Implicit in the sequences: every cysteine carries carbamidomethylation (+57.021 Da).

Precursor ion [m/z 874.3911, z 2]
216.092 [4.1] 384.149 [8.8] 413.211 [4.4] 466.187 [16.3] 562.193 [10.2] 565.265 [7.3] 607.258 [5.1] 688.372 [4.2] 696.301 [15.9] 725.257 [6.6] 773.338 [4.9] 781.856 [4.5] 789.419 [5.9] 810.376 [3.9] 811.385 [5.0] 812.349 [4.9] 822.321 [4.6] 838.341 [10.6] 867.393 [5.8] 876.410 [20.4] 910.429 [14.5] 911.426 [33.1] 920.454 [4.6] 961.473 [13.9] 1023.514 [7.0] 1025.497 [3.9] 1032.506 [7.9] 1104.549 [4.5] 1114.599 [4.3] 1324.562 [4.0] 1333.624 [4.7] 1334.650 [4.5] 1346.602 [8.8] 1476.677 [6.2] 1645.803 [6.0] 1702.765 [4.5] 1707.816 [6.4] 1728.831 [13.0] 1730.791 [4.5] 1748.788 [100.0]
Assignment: DASQCYIK[+86.0368]MVCMR
Chance of being right: 90%
Competing matches: nothing close
PTMs: hydroxyisobutyrylation on K8; Molecular formula: C71H118N20O23S4; Monoisotopic mass: 1746.7562 Da; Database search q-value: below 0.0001; Protein: Thioredoxin reductase 2, mitochondrial (Txnrd2, Q9JLT4); Location: 442-454; Measured neutral mass: 1746.768 Da
Annotated peaks:
216.092 [4.1](unassigned) 384.149 [8.8](b4-H2O) 413.211 [4.4](unassigned) 466.187 [16.3](y3) 562.193 [10.2](b5) 565.265 [7.3](y4) 607.258 [5.1](unassigned) 688.372 [4.2](unassigned) 696.301 [15.9](y5) 725.257 [6.6](b6) 773.338 [4.9](unassigned) 781.856 [4.5](unassigned) 789.419 [5.9](unassigned) 810.376 [3.9](unassigned) 811.385 [5.0](unassigned) 812.349 [4.9](unassigned) 822.321 [4.6](unassigned) 838.341 [10.6](b7) 867.393 [5.8](unassigned) 876.410 [20.4](unassigned) 910.429 [14.5](y6) 911.426 [33.1](unassigned) 920.454 [4.6](unassigned) 961.473 [13.9](unassigned) 1023.514 [7.0](y7) 1025.497 [3.9](unassigned) 1032.506 [7.9](unassigned) 1104.549 [4.5](unassigned) 1114.599 [4.3](unassigned) 1324.562 [4.0](unassigned) 1333.624 [4.7](unassigned) 1334.650 [4.5](unassigned) 1346.602 [8.8](y9) 1476.677 [6.2](unassigned) 1645.803 [6.0](unassigned) 1702.765 [4.5](unassigned) 1707.816 [6.4](unassigned) 1728.831 [13.0](unassigned) 1730.791 [4.5](unassigned) 1748.788 [100.0](unassigned)

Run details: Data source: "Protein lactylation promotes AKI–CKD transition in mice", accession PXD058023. Sample organism: Mus musculus. Experimental condition: material: kidney. The peptides come from proteins digested with trypsin. Data acquired on timsTOF Pro. Charge deconvolution was applied to those fragments whose charge was readable.